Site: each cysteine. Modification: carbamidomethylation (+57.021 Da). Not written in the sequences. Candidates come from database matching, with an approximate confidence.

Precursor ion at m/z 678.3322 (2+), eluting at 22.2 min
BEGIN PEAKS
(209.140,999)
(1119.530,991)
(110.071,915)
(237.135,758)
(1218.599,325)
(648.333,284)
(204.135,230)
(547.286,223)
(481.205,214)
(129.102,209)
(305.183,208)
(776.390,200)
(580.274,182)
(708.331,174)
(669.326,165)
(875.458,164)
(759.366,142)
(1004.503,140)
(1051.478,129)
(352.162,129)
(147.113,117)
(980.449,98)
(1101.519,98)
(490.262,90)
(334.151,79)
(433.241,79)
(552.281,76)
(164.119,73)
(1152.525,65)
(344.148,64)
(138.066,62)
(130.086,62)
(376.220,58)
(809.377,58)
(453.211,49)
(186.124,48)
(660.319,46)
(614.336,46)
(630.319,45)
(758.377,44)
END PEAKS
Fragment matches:
- 147.11: y1 +K
- 204.14: y2 +G
- 305.18: y3 +T
- 376.22: y4 +A
- 433.24: y5 +G
- 490.26: y6 +G
- 547.29: y7 +G
- 648.33: y8 +T
- 776.39: y9 +Q
- 875.46: y10 +V
- 1004.50: y11 +E
- 1119.53: y12 +D
- 1218.60: y13 +V
- 237.14: b2 +HV
- 352.16: b3 +D
- 481.21: b4 +E
- 580.27: b5 +V
- 708.33: b6 +Q
- 809.38: b7 +T
- 980.45: b10 +GGG
- 1051.48: b11 +A
- 1152.53: b12 +T
- 129.10: y1-H2O
- 130.09: y1-NH3
- 186.12: y2-H2O
- 630.32: y8-H2O
- 758.38: y9-H2O
- 759.37: y9-NH3
- 1101.52: y12-H2O
- 334.15: b3-H2O
- 453.21: b9-H2O^2
- 209.14: a2
- 552.28: a5
- 669.33: precursor-H2O^2
- 344.15: VDE internal
- 110.07: Imm-H
Peptide matches:
1) HVDEVQTGGGATGK [99%]
Modified residues: none; Precursor error: +1.6 ppm; Share of listed intensity explained: 97%; Bond coverage: 13 of 13; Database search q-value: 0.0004; Cleavage: one end was not made by the enzyme; Residues whose order the peaks leave open: none

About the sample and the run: Biological source: Danio rerio. Conditions of this sample: material: gut; genotype: wild type. Cleaved with trypsin. Instrument and fragmentation method: Orbitrap Exploris 480, HCD.